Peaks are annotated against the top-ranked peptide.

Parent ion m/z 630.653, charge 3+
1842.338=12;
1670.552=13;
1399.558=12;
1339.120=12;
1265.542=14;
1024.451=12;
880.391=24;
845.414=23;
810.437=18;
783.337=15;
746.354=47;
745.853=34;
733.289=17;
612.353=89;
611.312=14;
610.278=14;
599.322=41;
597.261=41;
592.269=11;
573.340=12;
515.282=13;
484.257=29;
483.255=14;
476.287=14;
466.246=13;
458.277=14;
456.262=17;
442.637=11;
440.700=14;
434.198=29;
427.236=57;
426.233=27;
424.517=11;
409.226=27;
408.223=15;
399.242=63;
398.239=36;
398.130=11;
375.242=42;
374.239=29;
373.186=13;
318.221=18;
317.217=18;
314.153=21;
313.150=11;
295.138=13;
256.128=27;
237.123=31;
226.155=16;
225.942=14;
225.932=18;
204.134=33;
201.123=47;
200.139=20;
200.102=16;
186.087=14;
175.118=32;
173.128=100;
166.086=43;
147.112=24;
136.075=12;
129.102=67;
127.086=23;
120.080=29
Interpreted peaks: 136.075: Imm-Y; 173.128: a2; 175.118: y1; 201.123: b2; 434.198: y4; 440.700: y7^2; 597.261: y5; 745.853: y14^2; 746.354: y14^2 iso1; 783.337: y6; 845.414: y16^2; 880.391: y7; 1024.451: y9; 1265.542: y12
Assignment: TVAKPKGPSGSPWYGSDR
Confidence: very strong, 99%
Competing matches: none close
Elemental formula: C84H128N24O26
Explained intensity: 27%
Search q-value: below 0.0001
Observed mass: 1888.937 Da
Stretches of unproven order: T1-V2, A3-K4, P5-K6, G7-S9, G10-S11, G15-D17

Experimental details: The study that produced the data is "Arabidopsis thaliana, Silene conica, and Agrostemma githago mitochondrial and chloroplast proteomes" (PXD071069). Sample details: organism: Arabidopsis thaliana; strain: Col-0; material: purified chloroplasts from rosette leaves; time: about 9 weeks after sowing; medium: potting mix, short day (10 h light); extract: PreOmics iST lysis, S-trap tryptic digest. The protease here was trypsin. The fragmentation method was HCD, and the measurements were made on Q Exactive HF.